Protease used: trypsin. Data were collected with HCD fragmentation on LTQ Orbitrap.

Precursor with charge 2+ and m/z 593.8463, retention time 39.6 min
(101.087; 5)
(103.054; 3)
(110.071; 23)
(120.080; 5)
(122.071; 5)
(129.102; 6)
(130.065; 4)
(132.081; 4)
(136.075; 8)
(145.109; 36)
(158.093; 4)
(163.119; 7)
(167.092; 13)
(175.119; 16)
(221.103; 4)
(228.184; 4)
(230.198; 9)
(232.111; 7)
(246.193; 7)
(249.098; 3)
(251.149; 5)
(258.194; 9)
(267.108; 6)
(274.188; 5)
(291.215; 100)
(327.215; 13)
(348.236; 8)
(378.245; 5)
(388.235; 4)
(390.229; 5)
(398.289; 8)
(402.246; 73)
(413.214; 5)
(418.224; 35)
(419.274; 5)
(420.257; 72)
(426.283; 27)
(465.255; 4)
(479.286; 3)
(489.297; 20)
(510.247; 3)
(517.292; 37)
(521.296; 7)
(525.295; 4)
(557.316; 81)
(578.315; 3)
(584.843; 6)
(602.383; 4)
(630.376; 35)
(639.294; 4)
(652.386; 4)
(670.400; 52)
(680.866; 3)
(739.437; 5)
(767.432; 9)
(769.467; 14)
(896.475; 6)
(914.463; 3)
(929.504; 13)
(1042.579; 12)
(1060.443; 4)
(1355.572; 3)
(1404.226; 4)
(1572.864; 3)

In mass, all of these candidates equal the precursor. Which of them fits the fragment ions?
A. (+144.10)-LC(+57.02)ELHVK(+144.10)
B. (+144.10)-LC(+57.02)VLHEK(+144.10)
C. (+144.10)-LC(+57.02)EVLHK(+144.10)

Answer: B
Totals of matched b and y ions: 7 for A, 13 for B and 7 for C.

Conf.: high
Peaks accounted for: 291.215: y(1), 420.257: y(2), 557.316: y(3), 670.400: y(4), 769.467: y(5), 929.504: y(6), 465.255: y(6)++, 258.194: b(1), 418.224: b(2), 517.292: b(3), 630.376: b(4), 767.432: b(5), 896.475: b(6), 274.188: y(1)-NH3, 402.246: y(2)-H2O, 652.386: y(4)-H2O, 230.198: a(1), 390.229: a(2), 489.297: a(3), 602.383: a(4), 739.437: a(5), 584.843: parent-H2O++, 249.098: int(HE-H2O), 251.149: int(LH), 267.108: int(HE), 510.247: int(C(+57.02)VLH), 110.071: Imm-H, 145.109: intact tag